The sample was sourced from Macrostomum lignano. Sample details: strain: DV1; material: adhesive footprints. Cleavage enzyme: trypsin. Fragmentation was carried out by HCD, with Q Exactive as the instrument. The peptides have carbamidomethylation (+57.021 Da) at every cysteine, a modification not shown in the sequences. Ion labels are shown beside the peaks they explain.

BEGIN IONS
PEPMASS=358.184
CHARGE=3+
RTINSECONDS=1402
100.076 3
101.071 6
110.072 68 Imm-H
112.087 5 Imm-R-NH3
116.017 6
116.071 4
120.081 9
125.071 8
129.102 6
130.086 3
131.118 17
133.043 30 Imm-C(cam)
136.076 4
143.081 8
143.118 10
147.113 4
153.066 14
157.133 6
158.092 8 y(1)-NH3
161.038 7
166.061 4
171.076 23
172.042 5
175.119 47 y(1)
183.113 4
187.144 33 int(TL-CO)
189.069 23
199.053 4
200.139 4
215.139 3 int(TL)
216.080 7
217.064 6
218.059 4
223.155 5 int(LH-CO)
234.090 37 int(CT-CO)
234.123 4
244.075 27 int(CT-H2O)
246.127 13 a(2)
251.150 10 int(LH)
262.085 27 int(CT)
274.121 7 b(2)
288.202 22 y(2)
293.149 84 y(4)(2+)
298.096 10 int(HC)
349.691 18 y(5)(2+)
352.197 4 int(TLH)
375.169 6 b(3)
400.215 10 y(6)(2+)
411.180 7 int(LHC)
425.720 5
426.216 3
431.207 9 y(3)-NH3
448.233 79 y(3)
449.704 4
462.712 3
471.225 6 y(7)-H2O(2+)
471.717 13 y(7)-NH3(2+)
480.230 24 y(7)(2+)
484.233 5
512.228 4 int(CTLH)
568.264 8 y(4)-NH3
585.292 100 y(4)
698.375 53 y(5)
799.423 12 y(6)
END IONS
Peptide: ICTLHCIR 0.99
Elemental formula: C44H77N15O12S2; Monoisotopic mass: 1071.5318 Da; Share of listed intensity explained: 78%; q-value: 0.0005